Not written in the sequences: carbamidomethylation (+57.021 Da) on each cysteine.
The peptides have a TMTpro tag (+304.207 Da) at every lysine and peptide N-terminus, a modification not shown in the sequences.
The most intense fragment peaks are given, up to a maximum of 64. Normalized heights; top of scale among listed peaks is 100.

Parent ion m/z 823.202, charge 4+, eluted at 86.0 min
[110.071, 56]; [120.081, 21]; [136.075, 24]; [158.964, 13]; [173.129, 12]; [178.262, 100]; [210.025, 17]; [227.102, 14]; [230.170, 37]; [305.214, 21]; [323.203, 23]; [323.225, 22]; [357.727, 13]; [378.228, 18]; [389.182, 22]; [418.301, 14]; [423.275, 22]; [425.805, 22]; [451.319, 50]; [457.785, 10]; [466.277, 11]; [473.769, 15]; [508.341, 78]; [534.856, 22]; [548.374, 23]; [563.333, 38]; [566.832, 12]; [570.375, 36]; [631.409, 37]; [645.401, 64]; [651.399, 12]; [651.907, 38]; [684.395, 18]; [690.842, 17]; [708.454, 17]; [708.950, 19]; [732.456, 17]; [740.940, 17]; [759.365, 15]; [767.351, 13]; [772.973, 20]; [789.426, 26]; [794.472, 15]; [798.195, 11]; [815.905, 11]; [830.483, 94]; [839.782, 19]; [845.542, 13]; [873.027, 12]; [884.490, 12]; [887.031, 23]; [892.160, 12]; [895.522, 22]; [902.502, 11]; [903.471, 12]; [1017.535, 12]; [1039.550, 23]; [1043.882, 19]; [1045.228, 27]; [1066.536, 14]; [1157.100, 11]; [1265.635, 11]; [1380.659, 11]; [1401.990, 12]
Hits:
* KLAFAYLEDLHSEFDEQHGK 0.99
Mods: only the fixed ones | Elemental formula: C132[13C]21H232N30[15N]6O43 | Backbone bonds with an ion: 15 of 19 | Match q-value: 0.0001 | Observed mass: 3288.779 Da | Residues the ladder does not order: K1-L2, A3-F4, S12-F14
Assignments:
[110.071, 56] = immonium H; [120.081, 21] = immonium F; [136.075, 24] = immonium Y; [158.964, 13] = unassigned; [173.129, 12] = unassigned; [178.262, 100] = unassigned; [210.025, 17] = unassigned; [227.102, 14] = unassigned; [230.170, 37] = unassigned; [305.214, 21] = intact tag; [323.203, 23] = y3^2; [323.225, 22] = unassigned; [357.727, 13] = unassigned; [378.228, 18] = unassigned; [389.182, 22] = unassigned; [418.301, 14] = unassigned; [423.275, 22] = unassigned; [425.805, 22] = b2^2; [451.319, 50] = y1; [457.785, 10] = unassigned; [466.277, 11] = unassigned; [473.769, 15] = unassigned; [508.341, 78] = y2; [534.856, 22] = b4^2; [548.374, 23] = unassigned; [563.333, 38] = unassigned; [566.832, 12] = unassigned; [570.375, 36] = b5^2; [631.409, 37] = unassigned; [645.401, 64] = y3; [651.399, 12] = unassigned; [651.907, 38] = b6^2; [684.395, 18] = unassigned; [690.842, 17] = y9^2; [708.454, 17] = b7^2; [708.950, 19] = b7^2 M+1; [732.456, 17] = unassigned; [740.940, 17] = unassigned; [759.365, 15] = y10^2; [767.351, 13] = unassigned; [772.973, 20] = b8^2; [789.426, 26] = unassigned; [794.472, 15] = unassigned; [798.195, 11] = unassigned; [815.905, 11] = y11^2; [830.483, 94] = b9^2; [839.782, 19] = b16^3; [845.542, 13] = unassigned; [873.027, 12] = unassigned; [884.490, 12] = y5-H2O; [887.031, 23] = b10^2; [892.160, 12] = unassigned; [895.522, 22] = unassigned; [902.502, 11] = y5; [903.471, 12] = unassigned; [1017.535, 12] = y6; [1039.550, 23] = unassigned; [1043.882, 19] = unassigned; [1045.228, 27] = unassigned; [1066.536, 14] = unassigned; [1157.100, 11] = unassigned; [1265.635, 11] = unassigned; [1380.659, 11] = y9; [1401.990, 12] = unassigned

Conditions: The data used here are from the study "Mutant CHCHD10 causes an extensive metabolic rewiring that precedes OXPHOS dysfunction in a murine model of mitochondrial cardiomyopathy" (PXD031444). The specimen is from Mus musculus. The sample: material: heart. The proteins had been digested by trypsin. Instrument and fragmentation method: Orbitrap Fusion Lumos, HCD.